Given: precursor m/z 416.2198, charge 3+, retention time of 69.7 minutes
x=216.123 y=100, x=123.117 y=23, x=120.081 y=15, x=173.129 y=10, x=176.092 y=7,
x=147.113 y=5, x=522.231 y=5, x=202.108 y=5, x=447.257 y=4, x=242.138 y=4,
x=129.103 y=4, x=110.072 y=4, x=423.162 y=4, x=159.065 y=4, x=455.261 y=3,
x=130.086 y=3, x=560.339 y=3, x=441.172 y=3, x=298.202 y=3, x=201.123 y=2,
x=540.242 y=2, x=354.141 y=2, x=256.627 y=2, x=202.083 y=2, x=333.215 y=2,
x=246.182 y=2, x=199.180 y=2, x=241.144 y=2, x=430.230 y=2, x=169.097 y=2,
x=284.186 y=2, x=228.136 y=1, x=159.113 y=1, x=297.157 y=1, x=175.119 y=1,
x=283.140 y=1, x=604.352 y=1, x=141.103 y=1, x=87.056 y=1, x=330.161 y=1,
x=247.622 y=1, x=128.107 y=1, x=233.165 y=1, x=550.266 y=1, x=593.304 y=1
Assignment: DTHSVFLNSVK (prob. 0.99)
Mods: none
Molecular formula: C55H87N15O18
Error: +1.8 ppm
Backbone bonds with an ion: 8 of 10
From protein: Dolichyl-diphosphooligosaccharide--protein glycosyltransferase 48 kDa subunit (ostb-1, P45971)
Residues: 34-44
Organism: Caenorhabditis elegans
Peak annotations: 87.056 N immonium | 110.072 H immonium | 120.081 F immonium | 129.103 y1-H2O | 130.086 y1-NH3 | 147.113 y1 | 246.182 y2 | 333.215 y3 | 354.141 b3 | 423.162 b4-H2O | 430.230 y4-NH3 | 441.172 b4 | 447.257 y4 | 522.231 b5-H2O | 540.242 b5 | 560.339 y5

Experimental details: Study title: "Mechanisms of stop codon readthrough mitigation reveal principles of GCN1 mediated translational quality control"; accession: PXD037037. Organisms in this study: Caenorhabditis elegans and Homo sapiens. The digest was prepared with trypsin. Spectra from Q Exactive HF, fragmentation method HCD.